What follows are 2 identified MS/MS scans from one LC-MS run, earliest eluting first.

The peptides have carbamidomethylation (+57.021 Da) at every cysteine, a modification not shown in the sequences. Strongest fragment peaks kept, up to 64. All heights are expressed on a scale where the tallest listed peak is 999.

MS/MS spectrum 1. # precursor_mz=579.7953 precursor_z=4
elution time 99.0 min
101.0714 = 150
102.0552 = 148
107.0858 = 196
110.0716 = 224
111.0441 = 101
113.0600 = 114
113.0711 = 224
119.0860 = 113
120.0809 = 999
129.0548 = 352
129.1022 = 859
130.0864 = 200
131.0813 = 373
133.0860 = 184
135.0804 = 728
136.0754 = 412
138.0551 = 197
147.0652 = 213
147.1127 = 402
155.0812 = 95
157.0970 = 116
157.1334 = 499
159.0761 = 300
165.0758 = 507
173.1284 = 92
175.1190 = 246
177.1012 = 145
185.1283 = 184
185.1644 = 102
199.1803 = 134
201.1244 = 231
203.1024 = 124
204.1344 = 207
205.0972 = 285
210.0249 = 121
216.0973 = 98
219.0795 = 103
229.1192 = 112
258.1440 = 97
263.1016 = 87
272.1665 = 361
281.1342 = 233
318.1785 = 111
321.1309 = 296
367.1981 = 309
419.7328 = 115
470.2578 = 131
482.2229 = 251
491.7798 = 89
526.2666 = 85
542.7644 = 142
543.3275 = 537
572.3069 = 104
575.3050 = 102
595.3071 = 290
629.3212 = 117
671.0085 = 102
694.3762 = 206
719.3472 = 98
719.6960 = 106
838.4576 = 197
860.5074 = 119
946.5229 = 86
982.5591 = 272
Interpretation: GTFDNAETKKEFGPVVIDYGK with an M+1 precursor - good, 90%
Monoisotopic mass: 2314.1481 Da; Share of listed intensity explained: 35%; Protein match: Cytoplasmic dynein 1 heavy chain 1 (DYNC1H1, Q14204); Order taken from the database: G1-T2, F3-V15
Fragment ions: 147.1127 [y1], 204.1344 [y2], 367.1981 [y3], 482.2229 [y4], 595.3071 [y5], 694.3762 [y6], 719.6960 [y19+++], 159.0761 [b2], 129.1022 [y1-H2O], 130.0864 [y1-NH3], 131.0813 [a2], 102.0552 [Imm-E], 120.0809 [Imm-F], 136.0754 [Imm-Y]

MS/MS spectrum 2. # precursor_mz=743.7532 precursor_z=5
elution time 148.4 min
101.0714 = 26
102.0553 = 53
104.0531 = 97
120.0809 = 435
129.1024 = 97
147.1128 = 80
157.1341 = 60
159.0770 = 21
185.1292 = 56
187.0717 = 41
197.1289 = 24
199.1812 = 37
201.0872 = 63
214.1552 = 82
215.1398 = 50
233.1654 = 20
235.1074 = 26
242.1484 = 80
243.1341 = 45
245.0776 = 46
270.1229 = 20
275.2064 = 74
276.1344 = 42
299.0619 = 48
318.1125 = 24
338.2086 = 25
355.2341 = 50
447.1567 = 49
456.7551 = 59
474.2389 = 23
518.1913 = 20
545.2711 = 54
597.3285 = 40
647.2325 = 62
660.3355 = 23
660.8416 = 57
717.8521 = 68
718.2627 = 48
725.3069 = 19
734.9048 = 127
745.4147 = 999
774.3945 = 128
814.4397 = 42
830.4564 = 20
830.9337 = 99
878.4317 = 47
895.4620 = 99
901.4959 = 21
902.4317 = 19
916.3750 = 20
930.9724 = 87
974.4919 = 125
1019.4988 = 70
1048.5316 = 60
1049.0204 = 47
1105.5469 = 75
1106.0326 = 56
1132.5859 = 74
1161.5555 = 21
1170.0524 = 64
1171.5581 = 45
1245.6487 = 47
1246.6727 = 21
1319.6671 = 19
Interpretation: ADMEAEAPTFQALEDFSAELIDSGHHASPEIEKK with an M+1 precursor - good, 90%
Monoisotopic mass: 3712.7203 Da; Share of listed intensity explained: 46%; Protein match: Spectrin alpha chain, erythrocytic 1 (SPTA1, P02549); Order taken from the database: A1-D2, P8-T9, F10-L13, D15-F16, S23-H26, S28-E32
Fragment ions: 147.1128 [y1], 275.2064 [y2], 830.4564 [y7], 901.4959 [y8], 1319.6671 [y12], 660.3355 [y12++], 717.8521 [y13++], 774.3945 [y14++], 830.9337 [y15++], 895.4620 [y16++], 930.9724 [y17++], 974.4919 [y18++], 1105.5469 [y20++], 1170.0524 [y21++], 187.0717 [b2], 318.1125 [b3], 447.1567 [b4], 518.1913 [b5], 647.2325 [b6], 718.2627 [b7], 916.3750 [b9], 129.1024 [y1-H2O], 1161.5555 [y21-NH3++], 159.0770 [a2], 545.2711 [internal PTFQA], 597.3285 [internal PEIEK], 101.0714 [Imm-Q], 102.0553 [Imm-E], 104.0531 [Imm-M], 120.0809 [Imm-F], 660.8416 [y12++ isotope]

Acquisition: The sample was taken from Homo sapiens. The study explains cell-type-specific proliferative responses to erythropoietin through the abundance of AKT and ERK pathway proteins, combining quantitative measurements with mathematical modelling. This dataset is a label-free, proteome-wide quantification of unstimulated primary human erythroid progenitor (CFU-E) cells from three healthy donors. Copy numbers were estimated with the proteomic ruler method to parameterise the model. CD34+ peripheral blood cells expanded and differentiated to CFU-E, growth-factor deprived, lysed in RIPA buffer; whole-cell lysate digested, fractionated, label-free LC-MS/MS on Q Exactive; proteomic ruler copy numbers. Experimental condition: strain: primary erythroid progenitor (CFU-E) cells; material: whole cell lysate; clinical group: healthy donor; treatment: unstimulated, growth factor deprived; method: label-free LC-MS/MS, Q Exactive. Cleavage enzyme: trypsin. Fragmentation type: HCD.